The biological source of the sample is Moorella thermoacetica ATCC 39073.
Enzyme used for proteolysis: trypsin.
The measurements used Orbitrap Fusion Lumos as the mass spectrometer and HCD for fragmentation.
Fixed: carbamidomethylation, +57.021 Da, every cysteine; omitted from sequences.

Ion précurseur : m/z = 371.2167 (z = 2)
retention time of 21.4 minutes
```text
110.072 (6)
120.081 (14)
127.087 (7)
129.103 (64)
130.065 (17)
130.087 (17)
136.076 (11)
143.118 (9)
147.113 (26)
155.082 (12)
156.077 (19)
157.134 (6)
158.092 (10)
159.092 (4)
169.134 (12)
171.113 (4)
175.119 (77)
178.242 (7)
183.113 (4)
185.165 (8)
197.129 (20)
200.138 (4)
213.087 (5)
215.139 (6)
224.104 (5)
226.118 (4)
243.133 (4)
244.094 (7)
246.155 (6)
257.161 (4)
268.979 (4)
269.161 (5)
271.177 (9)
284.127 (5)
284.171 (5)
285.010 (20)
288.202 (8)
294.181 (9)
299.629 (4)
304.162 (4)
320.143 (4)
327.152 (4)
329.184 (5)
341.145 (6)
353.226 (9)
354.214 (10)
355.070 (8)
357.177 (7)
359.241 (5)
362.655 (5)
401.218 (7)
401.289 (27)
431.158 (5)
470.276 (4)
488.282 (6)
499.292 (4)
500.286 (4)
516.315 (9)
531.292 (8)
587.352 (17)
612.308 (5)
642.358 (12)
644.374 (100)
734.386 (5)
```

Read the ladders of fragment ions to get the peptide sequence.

At charge 2+, a precursor m/z of 371.2167 gives a neutral mass of 740.419 Da.

y fragments, read from the C-terminus, starting with one water and one proton (19.018):
y1 175.119: +156.101 = R
y2 288.202: +113.083 = L/I
y3 401.289: +113.087 = L/I
y4 516.315: +115.026 = D
y5 587.352: +71.037 = A
y6 644.374: +57.022 = G
MH+ - last y ion: 97.05 = P

The b series goes from the N-terminus, and its starting value is a proton (1.007):
b2 155.082: +154.075 = perhaps G + P (order unknown)
b3 226.118: +71.036 = A
b4 341.145: +115.027 = D
Between the last b ion and the whole peptide (MH+ - H2O): 382.27 = a gap, not read here

The matched sequence, PGADIIR, has a theoretical mass of 740.418 Da. The ladders do not distinguish L from I.

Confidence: confident, 99%
Ions assigned:
ion	m/z
a2	127.087
b2	155.082
y1-NH3	158.092
y1	175.119
b3	226.118
internal GAD	244.094
y2-NH3	271.177
y2	288.202
y5 2+	294.181
b4	341.145
internal GADI	357.177
y3	401.289
y4-NH3	499.292
y4	516.315
y5	587.352
y6	644.374